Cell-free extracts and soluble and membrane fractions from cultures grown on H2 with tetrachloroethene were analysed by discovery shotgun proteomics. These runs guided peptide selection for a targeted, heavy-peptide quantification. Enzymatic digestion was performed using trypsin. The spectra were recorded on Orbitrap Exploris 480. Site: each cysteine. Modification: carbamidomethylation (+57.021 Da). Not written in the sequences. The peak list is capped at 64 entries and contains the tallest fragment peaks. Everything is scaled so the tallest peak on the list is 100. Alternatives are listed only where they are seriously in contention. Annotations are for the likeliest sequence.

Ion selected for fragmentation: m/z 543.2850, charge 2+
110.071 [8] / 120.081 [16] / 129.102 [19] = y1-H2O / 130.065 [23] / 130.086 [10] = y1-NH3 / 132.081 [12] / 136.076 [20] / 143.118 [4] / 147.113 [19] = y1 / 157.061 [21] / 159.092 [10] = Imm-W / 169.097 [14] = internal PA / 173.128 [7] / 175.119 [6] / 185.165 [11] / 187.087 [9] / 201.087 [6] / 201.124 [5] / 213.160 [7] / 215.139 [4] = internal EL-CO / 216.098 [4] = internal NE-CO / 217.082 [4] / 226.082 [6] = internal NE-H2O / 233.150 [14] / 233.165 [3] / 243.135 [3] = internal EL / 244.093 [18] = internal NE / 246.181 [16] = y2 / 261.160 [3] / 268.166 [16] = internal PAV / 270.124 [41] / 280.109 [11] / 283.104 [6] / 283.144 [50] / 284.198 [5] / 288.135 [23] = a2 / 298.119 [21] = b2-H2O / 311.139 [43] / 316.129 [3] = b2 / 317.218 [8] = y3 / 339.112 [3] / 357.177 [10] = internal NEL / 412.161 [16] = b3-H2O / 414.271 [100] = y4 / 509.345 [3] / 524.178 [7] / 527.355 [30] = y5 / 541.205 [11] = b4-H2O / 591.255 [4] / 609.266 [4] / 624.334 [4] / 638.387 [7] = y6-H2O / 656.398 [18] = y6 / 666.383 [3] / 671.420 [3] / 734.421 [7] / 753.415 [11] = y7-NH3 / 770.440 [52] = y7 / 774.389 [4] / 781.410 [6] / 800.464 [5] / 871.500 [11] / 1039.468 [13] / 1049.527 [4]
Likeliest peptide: EWNELPAVK
Est. probability: 0.99
Theoretical neutral mass: 1084.5553 Da
Measured neutral mass: 1084.555 Da
Residues whose order the peaks leave open: E1-W2